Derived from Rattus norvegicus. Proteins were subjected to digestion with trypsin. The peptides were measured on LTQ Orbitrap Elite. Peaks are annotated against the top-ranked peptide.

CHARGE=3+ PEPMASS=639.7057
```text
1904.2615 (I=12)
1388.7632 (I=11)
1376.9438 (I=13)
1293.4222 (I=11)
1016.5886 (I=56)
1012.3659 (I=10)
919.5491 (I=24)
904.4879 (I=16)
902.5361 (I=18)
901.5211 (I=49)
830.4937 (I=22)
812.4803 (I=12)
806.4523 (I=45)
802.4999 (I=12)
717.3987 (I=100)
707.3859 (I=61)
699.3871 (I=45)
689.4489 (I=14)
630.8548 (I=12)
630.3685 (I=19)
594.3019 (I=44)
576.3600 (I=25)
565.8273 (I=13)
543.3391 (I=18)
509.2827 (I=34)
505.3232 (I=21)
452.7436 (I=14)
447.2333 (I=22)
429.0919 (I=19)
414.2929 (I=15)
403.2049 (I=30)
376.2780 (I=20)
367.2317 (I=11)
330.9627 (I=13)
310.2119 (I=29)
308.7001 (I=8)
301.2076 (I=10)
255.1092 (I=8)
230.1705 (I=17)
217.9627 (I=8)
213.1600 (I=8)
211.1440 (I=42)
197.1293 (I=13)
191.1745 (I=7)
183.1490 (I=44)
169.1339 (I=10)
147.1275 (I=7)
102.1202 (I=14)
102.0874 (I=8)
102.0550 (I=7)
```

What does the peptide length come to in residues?
16 residues long.

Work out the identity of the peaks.
447.23 = y4, 594.30 = y5 +F, 707.39 = y6 +I, 806.45 = y7 +V, 919.55 = y8 +I, 1016.59 = y9 +P, 301.21 = b1 +[TMT6plex]-A, 414.29 = b2 +L, 543.34 = b3 +E, 630.37 = b4 +S, 717.40 = b5 +S, 830.49 = b6 +I, 901.52 = b7 +A, 699.39 = b5-H2O, 812.48 = b6-H2O, 183.15 = int. PI-CO, 211.14 = int. PI, 213.16 = int. IV, 310.21 = int. PIV, 102.06 = immonium E, 230.17 = intact tag

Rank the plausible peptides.
[TMT6plex]-ALESSIAPIVIFASNR, very high

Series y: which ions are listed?
y4, y5, y6, y7, y8 and y9.

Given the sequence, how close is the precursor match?
theoretical_mz=639.7051; error=+1.0 ppm.